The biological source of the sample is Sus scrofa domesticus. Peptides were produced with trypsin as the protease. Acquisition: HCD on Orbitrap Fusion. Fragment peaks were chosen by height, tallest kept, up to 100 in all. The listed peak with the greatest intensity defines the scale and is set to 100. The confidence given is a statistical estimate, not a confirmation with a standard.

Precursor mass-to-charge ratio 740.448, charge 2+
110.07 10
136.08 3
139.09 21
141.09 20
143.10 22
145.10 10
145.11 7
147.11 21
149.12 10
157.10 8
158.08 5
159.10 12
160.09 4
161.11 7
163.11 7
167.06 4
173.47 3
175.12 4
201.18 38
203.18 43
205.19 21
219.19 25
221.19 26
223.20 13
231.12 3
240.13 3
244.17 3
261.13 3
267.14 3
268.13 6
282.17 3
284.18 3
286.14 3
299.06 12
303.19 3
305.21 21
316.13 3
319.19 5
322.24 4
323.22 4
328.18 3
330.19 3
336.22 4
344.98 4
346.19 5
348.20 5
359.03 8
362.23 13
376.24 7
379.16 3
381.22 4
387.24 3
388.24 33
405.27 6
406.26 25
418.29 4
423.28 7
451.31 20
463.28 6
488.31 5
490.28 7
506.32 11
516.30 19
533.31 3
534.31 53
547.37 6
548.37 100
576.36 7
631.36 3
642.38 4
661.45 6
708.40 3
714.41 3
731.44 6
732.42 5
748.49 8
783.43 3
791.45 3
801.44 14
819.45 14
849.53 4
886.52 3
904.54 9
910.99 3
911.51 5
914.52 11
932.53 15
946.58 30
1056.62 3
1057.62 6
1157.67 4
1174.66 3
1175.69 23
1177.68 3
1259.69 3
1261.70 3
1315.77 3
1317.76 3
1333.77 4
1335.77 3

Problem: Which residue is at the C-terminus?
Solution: K (lysine).

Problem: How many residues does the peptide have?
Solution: Its length is 8 residues.

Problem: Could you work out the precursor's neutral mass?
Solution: Neutral mass: 1478.881 Da; formula: (m/z − 1.00728) × 2.

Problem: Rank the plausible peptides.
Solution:
- [iTRAQ8plex]-TQPTSLPK[iTRAQ8plex] | very strong

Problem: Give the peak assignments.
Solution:
- y2, 548.37
- b2, 534.31
- y6, 946.58
- b1, 406.26
- y1, 451.31
- b2-H2O, 516.30
- b6, 932.53
- b5, 819.45
- b5-H2O, 801.44
- b6-H2O, 914.52
- a2, 506.32
- a6, 904.54
- y4, 748.49
- PTS-H2O internal, 268.13
- precursor-H2O²⁺, 731.44
- y7-NH3, 1057.62
- y3, 661.45
- b4, 732.42
- y5, 849.53
- a5, 791.45
- y7-H2O, 1056.62
- b4-H2O, 714.41
- PTS internal, 286.14